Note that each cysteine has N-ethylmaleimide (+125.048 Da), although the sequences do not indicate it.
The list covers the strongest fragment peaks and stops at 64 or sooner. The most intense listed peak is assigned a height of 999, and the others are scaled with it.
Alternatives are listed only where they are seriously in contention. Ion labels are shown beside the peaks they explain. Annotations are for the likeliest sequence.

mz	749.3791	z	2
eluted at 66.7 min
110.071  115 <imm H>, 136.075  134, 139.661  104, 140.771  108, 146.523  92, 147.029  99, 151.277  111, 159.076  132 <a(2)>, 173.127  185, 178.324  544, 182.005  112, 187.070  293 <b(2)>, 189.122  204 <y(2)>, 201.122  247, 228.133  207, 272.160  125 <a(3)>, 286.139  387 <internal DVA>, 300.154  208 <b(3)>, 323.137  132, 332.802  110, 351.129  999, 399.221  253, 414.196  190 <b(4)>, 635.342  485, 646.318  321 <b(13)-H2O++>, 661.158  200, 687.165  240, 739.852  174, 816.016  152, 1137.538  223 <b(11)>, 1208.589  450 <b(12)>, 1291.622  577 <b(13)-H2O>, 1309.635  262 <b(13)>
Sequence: DALNTDVASHLATVA - 0.90
Calculated monoisotopic mass: 1496.7471 Da
Bonds covered: 6 of 14
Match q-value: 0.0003
Specificity: one end was not made by the enzyme
Order not fixed by the main ion series: D1-A2, T5-L11, V14-A15

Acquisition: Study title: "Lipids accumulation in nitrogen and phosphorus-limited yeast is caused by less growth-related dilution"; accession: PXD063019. Species in the dataset: Yarrowia lipolytica and Rhodotorula toruloides. Recorded for this sample: strain: IFO0880; material: cells; method: label-free data-dependent acquisition, Orbitrap Fusion Lumos. Protein digestion was performed with trypsin. For these spectra the fragmentation method was HCD.